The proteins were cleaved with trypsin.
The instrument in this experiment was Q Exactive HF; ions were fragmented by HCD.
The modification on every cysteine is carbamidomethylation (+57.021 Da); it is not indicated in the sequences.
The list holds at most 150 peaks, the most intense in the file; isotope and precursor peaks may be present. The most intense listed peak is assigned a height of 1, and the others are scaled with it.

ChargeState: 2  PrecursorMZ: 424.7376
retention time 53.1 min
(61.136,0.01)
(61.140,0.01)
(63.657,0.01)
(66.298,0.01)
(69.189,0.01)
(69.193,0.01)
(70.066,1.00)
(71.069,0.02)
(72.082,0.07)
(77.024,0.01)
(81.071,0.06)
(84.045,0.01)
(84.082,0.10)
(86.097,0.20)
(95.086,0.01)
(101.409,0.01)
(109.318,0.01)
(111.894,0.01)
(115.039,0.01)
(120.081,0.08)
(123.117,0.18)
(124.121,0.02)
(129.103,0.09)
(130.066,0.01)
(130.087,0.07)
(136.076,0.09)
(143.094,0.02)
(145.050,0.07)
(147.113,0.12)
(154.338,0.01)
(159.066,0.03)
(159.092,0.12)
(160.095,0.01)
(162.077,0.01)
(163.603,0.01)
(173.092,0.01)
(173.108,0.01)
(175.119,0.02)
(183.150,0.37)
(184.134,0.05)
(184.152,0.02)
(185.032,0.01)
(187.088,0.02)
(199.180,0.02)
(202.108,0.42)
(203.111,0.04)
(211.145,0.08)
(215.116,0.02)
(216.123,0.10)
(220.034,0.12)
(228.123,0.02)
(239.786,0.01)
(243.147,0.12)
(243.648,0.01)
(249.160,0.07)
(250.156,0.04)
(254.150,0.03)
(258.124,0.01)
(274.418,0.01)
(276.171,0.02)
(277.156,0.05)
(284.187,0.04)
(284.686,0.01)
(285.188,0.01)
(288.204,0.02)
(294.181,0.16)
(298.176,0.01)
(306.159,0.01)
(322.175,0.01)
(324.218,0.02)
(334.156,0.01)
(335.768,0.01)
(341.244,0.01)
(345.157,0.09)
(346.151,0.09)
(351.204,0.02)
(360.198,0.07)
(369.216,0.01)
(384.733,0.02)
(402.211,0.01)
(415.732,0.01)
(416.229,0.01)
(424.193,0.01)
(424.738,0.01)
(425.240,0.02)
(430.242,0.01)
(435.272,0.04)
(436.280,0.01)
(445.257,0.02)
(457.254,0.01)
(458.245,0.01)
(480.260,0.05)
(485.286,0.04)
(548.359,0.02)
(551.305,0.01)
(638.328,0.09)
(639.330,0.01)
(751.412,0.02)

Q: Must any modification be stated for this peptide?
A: No, none.

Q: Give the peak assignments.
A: imm P 70.066 | imm P 13C 71.069 | imm K-NH3 84.082 | imm L/I 86.097 | imm F 120.081 | y1-H2O 129.103 | y1-NH3 130.087 | y1 147.113 | imm W 159.092 | imm W 13C 160.095 | a2 183.150 | a2 13C 184.152 | b2 211.145 | AW internal 258.124 | y2-H2O 276.171 | y2-NH3 277.156 | y2 294.181 | b3 298.176 | WF-CO internal 306.159 | WF internal 334.156 | SAW internal 345.157 | b4-H2O 351.204 | b4 369.216 | precursor-H2O^2 415.732 | precursor-NH3^2 416.229 | precursor^2 424.738 | y3 480.260 | y4 551.305 | y5 638.328 | y5 13C 639.330 | y6 751.412

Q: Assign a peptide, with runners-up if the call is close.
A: PLSAWFK, 0.99

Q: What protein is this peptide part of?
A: Glycogen debranching enzyme (CG9485-RB, C7LAB1), residues 1099 to 1105; the same sequence is also encoded elsewhere (other genes: 3).

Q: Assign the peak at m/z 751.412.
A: m/z 751.412 is due to y6, that is, the last 6 residues (LSAWFK), charge 1+.